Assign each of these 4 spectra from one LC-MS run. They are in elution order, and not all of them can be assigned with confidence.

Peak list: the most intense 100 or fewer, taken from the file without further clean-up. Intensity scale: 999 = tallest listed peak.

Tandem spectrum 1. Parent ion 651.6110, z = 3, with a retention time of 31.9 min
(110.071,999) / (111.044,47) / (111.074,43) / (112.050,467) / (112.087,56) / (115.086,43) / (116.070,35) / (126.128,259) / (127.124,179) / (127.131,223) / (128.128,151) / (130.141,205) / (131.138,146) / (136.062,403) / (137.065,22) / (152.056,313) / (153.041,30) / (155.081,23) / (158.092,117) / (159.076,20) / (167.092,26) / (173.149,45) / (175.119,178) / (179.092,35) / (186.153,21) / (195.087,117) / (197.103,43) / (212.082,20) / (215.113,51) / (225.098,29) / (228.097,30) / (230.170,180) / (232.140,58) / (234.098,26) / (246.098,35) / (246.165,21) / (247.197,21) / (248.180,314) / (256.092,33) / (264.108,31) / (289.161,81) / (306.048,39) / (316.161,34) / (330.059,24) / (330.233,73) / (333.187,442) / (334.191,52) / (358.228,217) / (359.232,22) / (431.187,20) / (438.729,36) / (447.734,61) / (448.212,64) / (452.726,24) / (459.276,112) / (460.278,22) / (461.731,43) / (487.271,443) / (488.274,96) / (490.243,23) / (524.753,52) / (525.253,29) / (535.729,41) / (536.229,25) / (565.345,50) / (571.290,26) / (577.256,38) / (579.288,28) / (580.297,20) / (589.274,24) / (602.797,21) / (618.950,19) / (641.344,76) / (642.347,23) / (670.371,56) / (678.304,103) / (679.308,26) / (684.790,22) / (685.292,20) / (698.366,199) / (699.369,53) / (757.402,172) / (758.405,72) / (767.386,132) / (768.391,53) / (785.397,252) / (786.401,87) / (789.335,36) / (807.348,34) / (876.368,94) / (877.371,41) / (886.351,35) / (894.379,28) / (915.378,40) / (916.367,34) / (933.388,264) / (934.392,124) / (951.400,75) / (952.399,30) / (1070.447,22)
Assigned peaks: y1 +R (175.119), y2 +G (232.140), y3 +T (333.187), y4 +D (448.212), y5 +E (577.256), y6 +T (678.304), y7 +E (807.348), b1 +(tmt)-Q (358.228), b2 +E (487.271), b4 +PG (641.344), b5 +G (698.366), b6 +S (785.397), b7 2+ +H (461.731), b8 2+ +G (490.243), y1-NH3 (158.092), y2-NH3 (215.113), y3-NH3 (316.161), y4-NH3 (431.187), y7-H2O (789.335), y8-H3PO4 (876.368), y9-H3PO4 (933.388), y10-H3PO4 (1070.447), y10-H3PO4 2+ (535.729), y14-H3PO4 2+ (684.790), b6-H2O (767.386), b7-H2O 2+ (452.726), b9-H3PO4 2+ (524.753), b10-H3PO4 2+ (589.274), a1 (330.233), a2 (459.276), a5 (670.371), a6 (757.402), precursor-H3PO4 3+ (618.950), PG internal (155.081), TG internal (159.076), HG-CO internal (167.092), HG internal (195.087), SH-CO internal (197.103), SH internal (225.098), immonium H (110.071), immonium R-NH3 (112.087), cleaved tag (230.170), reporter ion (126.128), reporter ion (127.124), reporter ion (127.131), reporter ion (128.128), reporter ion (130.141), reporter ion (131.138), immonium H isotope (111.074), y3 isotope (334.191), b1 isotope (359.232), a2 isotope (460.278), b2 isotope (488.274), b9-H3PO4 2+ isotope (525.253), y10-H3PO4 2+ isotope (536.229), b4 isotope (642.347), y6 isotope (679.308), y14-H3PO4 2+ isotope (685.292), b5 isotope (699.369), a6 isotope (758.405), b6-H2O isotope (768.391), b6 isotope (786.401), y8-H3PO4 isotope (877.371), y9-H3PO4 isotope (934.392)
Possible identities: {"(tmt)-QEPGGSHGS(ph)ETEDTGR": 0.99}

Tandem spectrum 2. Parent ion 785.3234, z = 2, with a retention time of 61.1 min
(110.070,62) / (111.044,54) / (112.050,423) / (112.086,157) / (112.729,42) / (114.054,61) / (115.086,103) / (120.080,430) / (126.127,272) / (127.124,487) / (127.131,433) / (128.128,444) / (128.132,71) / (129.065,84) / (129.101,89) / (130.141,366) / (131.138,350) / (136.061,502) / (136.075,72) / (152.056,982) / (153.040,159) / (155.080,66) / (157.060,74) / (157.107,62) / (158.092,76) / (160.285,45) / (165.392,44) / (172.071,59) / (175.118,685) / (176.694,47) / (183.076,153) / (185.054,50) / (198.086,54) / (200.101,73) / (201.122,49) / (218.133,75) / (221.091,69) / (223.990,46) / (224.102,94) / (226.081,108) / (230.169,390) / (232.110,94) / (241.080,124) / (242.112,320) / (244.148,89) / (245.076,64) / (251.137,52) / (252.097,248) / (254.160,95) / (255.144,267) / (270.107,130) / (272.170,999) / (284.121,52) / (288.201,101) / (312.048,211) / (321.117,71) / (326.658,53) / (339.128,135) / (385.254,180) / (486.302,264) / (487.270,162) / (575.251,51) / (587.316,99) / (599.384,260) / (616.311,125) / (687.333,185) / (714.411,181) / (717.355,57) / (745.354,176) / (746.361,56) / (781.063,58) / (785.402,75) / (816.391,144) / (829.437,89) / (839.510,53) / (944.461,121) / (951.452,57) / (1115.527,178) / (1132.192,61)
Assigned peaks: y1 +R (175.118), y2 +P (272.170), y3 +I (385.254), y4 +T (486.302), y5 +L (599.384), y6 +D (714.411), y7 +D (829.437), y8 +D (944.461), y10 +GN (1115.527), b1 +(ac)-A (114.054), y1-H2O (157.107), y1-NH3 (158.092), y2-H2O (254.160), y2-NH3 (255.144), b2-H3PO4 (183.076), b3-H3PO4 (270.107), immonium R-NH3 (112.086), reporter ion (126.127), reporter ion (127.124), reporter ion (127.131), reporter ion (128.128), reporter ion (128.132), reporter ion (130.141), reporter ion (131.138)
Possible identities: {"(ac)-AS(ph)SSGNDDDLTIPR": 0.55, "(ac)-ASS(ph)SGNDDDLTIPR": 0.20, "(ac)-ASSS(ph)GNDDDLTIPR": 0.20}

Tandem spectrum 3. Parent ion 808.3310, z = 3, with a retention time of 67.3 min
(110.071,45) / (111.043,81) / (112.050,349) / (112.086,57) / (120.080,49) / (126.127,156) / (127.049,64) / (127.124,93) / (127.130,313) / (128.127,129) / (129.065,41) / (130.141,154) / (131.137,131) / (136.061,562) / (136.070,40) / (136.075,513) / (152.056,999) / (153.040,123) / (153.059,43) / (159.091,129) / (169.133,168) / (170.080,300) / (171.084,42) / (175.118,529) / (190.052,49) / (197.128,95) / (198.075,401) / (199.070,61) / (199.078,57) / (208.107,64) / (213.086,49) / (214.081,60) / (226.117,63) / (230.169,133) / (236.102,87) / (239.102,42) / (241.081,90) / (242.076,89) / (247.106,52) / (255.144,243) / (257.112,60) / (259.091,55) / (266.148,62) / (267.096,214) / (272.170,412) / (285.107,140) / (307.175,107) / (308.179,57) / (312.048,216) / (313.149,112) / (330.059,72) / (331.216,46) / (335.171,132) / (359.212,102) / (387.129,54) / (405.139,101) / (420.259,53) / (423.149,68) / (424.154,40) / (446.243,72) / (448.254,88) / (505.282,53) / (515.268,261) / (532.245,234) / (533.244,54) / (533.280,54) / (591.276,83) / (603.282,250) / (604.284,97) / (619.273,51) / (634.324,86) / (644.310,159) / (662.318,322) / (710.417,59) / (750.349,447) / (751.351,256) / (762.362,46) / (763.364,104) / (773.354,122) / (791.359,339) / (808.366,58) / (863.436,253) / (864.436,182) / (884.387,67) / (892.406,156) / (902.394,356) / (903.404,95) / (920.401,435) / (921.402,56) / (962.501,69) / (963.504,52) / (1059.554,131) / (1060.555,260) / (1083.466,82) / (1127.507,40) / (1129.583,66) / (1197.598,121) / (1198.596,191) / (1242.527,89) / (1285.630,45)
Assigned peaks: y1 +R (175.118), y2 +P (272.170), y4 +GW (515.268), y5 +E (644.310), y6 +E (773.354), y7 +E (902.394), b1 +(tmt)-E (359.212), b2 +S (446.243), b3 +S (533.280), b4 +E (662.318), b5 +E (791.359), b6 +E (920.401), b7 +Y (1083.466), y2-NH3 (255.144), y7-H2O (884.387), y10-H3PO4 (1127.507), y11-H3PO4 (1242.527), a1 (331.216), a3 (505.282), a4 (634.324), a5 (763.364), a6 (892.406), immonium R-NH3 (112.086), immonium Y (136.075), immonium W (159.091), cleaved tag (230.169), reporter ion (126.127), reporter ion (127.124), reporter ion (127.130), reporter ion (128.127), reporter ion (130.141), reporter ion (131.137), y7 isotope (903.404), b6 isotope (921.402)
Possible identities: {"(tmt)-ESSEEEYDS(ph)GVEEEGWPR": 0.99}

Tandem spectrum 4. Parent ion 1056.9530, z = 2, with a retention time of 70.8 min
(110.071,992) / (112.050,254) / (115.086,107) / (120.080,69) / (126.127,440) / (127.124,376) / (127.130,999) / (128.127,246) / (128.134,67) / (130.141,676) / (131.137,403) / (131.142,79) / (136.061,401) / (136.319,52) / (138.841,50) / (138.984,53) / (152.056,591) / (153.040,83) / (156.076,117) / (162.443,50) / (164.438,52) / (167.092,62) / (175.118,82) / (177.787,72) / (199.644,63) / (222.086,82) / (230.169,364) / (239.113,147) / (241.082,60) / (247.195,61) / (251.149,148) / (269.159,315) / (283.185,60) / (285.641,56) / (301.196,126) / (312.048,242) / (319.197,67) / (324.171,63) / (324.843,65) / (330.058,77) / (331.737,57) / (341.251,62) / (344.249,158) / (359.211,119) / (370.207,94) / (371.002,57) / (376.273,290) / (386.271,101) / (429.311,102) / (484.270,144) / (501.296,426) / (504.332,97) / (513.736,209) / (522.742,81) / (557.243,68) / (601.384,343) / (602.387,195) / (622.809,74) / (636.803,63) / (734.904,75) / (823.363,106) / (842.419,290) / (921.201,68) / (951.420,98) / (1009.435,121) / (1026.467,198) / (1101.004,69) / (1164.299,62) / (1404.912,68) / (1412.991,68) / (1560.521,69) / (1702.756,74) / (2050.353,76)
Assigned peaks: y2 +HL (269.159), y3 +T (370.207), b1 +(tmt)-R (386.271), b2 +D (501.296), b5 +PED (842.419), y2-H2O (251.149), b2-NH3 (484.270), b7-H3PO4 (1026.467), b7-H3PO4 2+ (513.736), b9-H3PO4 2+ (636.803), b12-H3PO4 2+ (823.363), immonium H (110.071), immonium F (120.080), cleaved tag (230.169), reporter ion (126.127), reporter ion (127.124), reporter ion (127.130), reporter ion (128.127), reporter ion (128.134), reporter ion (130.141), reporter ion (131.137), reporter ion (131.142)
Possible identities: {"(tmt)-RDPEDS(ph)DVFEEDTHL": 0.99}

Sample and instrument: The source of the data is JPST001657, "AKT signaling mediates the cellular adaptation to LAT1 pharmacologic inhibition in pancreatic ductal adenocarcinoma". The biological material was derived from Homo sapiens. The protease here was trypsin. Run on Q Exactive.